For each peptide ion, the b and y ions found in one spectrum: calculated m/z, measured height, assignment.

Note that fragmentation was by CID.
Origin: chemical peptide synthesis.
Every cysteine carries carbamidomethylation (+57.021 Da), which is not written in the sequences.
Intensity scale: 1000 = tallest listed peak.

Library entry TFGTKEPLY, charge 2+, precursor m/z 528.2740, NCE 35
- 182.0812/488 y1
- 249.1234/378 b2
- 295.1652/219 y2
- 306.1448/24 b3
- 381.1951/49 b7++
- 392.2180/98 y3
- 407.1925/61 b4
- 437.7371/524 b8++
- 477.7502/37 y8++
- 521.2606/24 y4
- 649.3555/49 y5
- 664.3301/73 b6
- 750.4033/61 y6
- 761.3828/342 b7
- 807.4247/841 y7
- 874.4669/1000 b8

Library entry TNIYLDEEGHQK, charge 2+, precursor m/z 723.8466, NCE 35
- 216.0979/180 b2
- 275.1714/60 y2
- 329.1819/300 b3
- 412.2303/40 y3
- 469.2518/150 y4
- 478.2276/20 y8++
- 492.2453/120 b4
- 559.7593/150 y9++
- 598.2944/200 y5
- 605.3293/140 b5
- 616.3013/500 y10++
- 673.3228/80 y11++
- 727.3369/20 y6
- 842.3639/780 y7
- 849.3989/40 b7
- 955.4479/790 y8
- 978.4415/50 b8
- 1035.4629/30 b9
- 1118.5112/1000 y9
- 1172.5219/240 b10
- 1231.5953/170 y10
- 1300.5804/100 b11

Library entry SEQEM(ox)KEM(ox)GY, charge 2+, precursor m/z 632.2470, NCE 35
- 182.0812/57 y1
- 239.1026/398 y2
- 322.1414/68 y5++
- 386.1380/239 y3
- 460.1804/23 y7++
- 474.1831/102 b4
- 513.1993/125 b8++
- 515.1806/125 y4
- 524.2097/511 y8++
- 541.7101/1000 b9++
- 588.7310/45 y9++
- 643.2756/11 y5
- 790.3110/398 y6
- 878.3560/227 b7
- 919.3536/45 y7
- 1025.3915/68 b8
- 1047.4121/102 y8
- 1082.4128/102 b9

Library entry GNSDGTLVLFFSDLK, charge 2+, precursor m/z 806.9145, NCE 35
- 260.1969/70 y2
- 374.1306/30 b4
- 375.2238/80 y3
- 462.2558/240 y4
- 532.1998/40 b6
- 591.8421/40 y10++
- 609.3243/440 y5
- 645.2839/60 b7
- 721.3823/90 y13++
- 744.3522/160 b8
- 756.3926/760 y6
- 778.4037/40 y14++
- 857.4363/120 b9
- 869.4767/1000 y7
- 968.5452/680 y8
- 1004.5048/120 b10
- 1081.6292/390 y9
- 1151.5731/120 b11
- 1182.6769/80 y10
- 1238.6052/70 b12
- 1239.6984/190 y11
- 1353.6321/70 b13
- 1354.7253/90 y12
- 1441.7573/30 y13
- 1466.7162/50 b14

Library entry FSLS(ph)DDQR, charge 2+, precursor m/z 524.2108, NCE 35
- 175.1190/70 y1
- 235.1077/50 b2
- 303.1775/230 y2
- 348.1918/10 b3
- 350.6185/20 y5++
- 407.1606/60 y6++
- 418.2045/60 y3
- 450.6766/80 y7++
- 515.1901/1000 b4
- 533.2314/50 y4
- 630.2171/50 b5
- 700.2298/90 y5
- 745.2440/110 b6
- 813.3138/70 y6
- 873.3026/20 b7
- 900.3459/50 y7